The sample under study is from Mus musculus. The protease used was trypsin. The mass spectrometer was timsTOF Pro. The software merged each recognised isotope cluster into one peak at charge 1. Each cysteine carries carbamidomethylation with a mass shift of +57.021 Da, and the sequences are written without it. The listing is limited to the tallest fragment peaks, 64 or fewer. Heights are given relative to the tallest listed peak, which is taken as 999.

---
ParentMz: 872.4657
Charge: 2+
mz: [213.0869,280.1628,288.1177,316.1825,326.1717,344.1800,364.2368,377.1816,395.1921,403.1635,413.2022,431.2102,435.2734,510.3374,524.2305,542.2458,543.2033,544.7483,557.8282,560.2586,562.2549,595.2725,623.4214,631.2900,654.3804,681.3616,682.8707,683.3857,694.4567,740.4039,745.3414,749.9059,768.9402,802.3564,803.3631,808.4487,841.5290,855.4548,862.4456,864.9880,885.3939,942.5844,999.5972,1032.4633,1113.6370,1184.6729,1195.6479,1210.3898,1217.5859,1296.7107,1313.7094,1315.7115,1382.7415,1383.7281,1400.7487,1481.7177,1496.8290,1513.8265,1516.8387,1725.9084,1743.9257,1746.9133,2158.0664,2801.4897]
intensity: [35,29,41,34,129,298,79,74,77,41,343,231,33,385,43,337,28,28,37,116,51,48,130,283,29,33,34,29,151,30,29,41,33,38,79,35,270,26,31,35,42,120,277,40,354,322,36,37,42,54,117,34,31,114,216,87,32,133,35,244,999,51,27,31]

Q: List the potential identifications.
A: [Acetyl]-STLSEANGTFAIHLLK
Confidence in the match: 0.99
Alternatives: none found

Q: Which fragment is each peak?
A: 510.34 -> y4; 623.42 -> y5; 694.46 -> y6; 841.53 -> y7; 942.58 -> y8; 999.60 -> y9; 1113.64 -> y10; 1184.67 -> y11; 1313.71 -> y12; 1400.75 -> y13; 1513.83 -> y14; 344.18 -> b3; 431.21 -> b4; 560.26 -> b5; 631.29 -> b6; 745.34 -> b7; 802.36 -> b8; 1382.74 -> y13-H2O; 1383.73 -> y13-NH3; 213.09 -> b2-H2O; 326.17 -> b3-H2O; 413.20 -> b4-H2O; 542.25 -> b5-H2O; 885.39 -> b9-H2O; 1032.46 -> b10-H2O; 316.18 -> a3; 1743.93 -> precursor; 288.12 -> internal SEA; 377.18 -> internal GTFA

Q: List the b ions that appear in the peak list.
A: b3, b4, b5, b6, b7 and b8.

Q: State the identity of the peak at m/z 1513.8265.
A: m/z 1513.8265 corresponds to y14, i.e. the last 14 residues (LSEANGTFAIHLLK), charge 1+.